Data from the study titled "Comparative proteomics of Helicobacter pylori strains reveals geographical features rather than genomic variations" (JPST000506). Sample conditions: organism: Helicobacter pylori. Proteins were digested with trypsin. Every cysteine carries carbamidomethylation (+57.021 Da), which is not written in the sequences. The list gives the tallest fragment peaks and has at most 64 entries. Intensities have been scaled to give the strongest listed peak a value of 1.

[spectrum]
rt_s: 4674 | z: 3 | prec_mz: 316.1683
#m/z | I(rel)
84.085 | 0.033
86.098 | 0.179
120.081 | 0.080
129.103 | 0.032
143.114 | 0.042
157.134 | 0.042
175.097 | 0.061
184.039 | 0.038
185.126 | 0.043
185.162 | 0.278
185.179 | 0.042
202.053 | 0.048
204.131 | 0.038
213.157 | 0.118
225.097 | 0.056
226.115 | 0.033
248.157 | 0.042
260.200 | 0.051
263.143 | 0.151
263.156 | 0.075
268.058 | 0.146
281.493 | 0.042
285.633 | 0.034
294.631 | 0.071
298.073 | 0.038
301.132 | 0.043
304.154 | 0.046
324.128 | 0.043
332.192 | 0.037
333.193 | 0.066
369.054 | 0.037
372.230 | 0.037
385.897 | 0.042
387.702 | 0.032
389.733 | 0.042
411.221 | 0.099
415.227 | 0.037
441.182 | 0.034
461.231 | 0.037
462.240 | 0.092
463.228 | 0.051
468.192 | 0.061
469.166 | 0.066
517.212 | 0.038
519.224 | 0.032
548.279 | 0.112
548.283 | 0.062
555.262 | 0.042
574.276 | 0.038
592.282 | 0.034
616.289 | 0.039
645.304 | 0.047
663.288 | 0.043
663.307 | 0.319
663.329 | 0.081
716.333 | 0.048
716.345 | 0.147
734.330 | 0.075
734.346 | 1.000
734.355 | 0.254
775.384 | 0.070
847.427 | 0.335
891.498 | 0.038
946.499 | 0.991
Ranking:
#1 VIAN[Deamidated]HYTK, probability 99%
Mods: deamidation on N4 | Calculated mass: 945.4920 Da | Cleavages seen: 6 of 7 | Neutral mass: 945.483 Da | Order taken from the database: T7-K8
Fragment matches:
y(6) 734.35
prec 946.50
y(7) 847.43
y(5) 663.31
a(2) 185.16
L/I immonium 86.10
b(2) 213.16
y(3) 411.22
y(4) 548.28
y(6)-H2O 716.33
y(5)-H2O 645.30
int AN[Deamidated]H 324.13
y(2) 248.16
y(1)-H2O 129.10